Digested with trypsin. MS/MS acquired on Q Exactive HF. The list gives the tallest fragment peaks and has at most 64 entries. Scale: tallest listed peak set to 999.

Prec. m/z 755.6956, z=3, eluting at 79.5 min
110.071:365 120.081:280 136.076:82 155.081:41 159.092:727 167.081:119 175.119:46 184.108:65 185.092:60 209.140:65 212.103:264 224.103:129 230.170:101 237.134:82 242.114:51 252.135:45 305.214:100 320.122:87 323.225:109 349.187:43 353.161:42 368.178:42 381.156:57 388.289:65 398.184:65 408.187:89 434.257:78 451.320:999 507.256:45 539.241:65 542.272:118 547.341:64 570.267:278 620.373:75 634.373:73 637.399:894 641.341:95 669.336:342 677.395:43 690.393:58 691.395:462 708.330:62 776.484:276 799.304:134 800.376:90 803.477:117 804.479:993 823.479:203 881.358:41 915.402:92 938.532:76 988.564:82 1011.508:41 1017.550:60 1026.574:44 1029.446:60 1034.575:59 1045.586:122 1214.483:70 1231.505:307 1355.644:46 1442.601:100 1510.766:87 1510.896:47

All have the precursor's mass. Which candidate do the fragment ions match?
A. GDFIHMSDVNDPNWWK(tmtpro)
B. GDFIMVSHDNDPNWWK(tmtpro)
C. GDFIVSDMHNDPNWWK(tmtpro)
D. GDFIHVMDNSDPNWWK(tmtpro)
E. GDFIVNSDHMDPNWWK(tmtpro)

The answer is D, GDFIHVMDNSDPNWWK(tmtpro). Matched b and y ion counts: 8 for A, 7 for B, 7 for C, 12 for D and 7 for E.

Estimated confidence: confident, 99%
Identified fragments: 451.320 y1+; 637.399 y2+; 159.092 imm W; 110.071 imm H; 669.336 b6+; 1231.505 b11+; 120.081 imm F; 570.267 b5+; 212.103 internal PN; 823.479 y3+; 542.272 a5+; 1442.601 b13+; 305.214 tag ion; 641.341 a6+; 915.402 b8+; 800.376 b7+; 320.122 b3+; 237.134 internal HV; 620.373 y2-NH3+; 1214.483 b11-NH3+; 184.108 internal PN-CO; 209.140 internal HV-CO; 398.184 internal PNW; 1029.446 b9+; 1017.550 y5-NH3+; 1034.575 y5+; 368.178 internal HVM